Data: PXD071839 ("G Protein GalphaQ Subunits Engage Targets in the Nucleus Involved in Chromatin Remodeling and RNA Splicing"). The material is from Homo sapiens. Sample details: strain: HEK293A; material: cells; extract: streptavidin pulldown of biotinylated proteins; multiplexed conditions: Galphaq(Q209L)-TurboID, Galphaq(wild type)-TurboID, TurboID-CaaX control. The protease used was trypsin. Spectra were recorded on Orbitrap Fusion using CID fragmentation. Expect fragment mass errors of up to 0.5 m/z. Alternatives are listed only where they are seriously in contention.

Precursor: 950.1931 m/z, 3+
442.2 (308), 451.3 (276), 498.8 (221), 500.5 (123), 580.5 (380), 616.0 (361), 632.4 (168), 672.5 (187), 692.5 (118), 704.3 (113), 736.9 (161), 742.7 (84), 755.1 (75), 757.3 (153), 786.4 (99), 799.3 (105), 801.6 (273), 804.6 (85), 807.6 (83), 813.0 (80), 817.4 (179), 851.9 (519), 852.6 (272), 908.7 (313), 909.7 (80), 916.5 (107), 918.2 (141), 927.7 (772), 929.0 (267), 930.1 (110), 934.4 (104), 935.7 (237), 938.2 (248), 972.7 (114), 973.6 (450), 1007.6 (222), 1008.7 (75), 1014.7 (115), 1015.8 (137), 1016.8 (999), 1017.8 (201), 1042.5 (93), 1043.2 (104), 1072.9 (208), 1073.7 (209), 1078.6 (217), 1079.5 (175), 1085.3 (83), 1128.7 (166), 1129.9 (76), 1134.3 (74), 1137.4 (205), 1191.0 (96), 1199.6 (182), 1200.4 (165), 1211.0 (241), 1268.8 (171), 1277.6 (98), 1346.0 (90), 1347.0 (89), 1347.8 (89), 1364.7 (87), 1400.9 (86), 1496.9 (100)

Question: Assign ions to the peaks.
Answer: 451.3 -> y1 | 442.2 -> y2 2+ | 498.8 -> y3 2+ | 580.5 -> y4 2+ | 616.0 -> y5 2+ | 736.9 -> y7 2+ | 851.9 -> y9 2+ | 908.7 -> y10 2+ | 1016.8 -> y12 2+ | 1137.4 -> y14 2+ | 1211.0 -> y15 2+ | 807.6 -> y15 3+ | 704.3 -> b6 | 817.4 -> b7 | 1199.6 -> b18 2+ | 799.3 -> b7-H2O

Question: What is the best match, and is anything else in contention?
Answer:
* ADLEM[Oxidation]QIESLTEELAYLK[TMTpro]K[TMTpro] (99%)

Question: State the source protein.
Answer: Keratin, type I cytoskeletal 10 (KRT10, P13645), residues 267 to 285.

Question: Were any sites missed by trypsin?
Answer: 1, located after K18.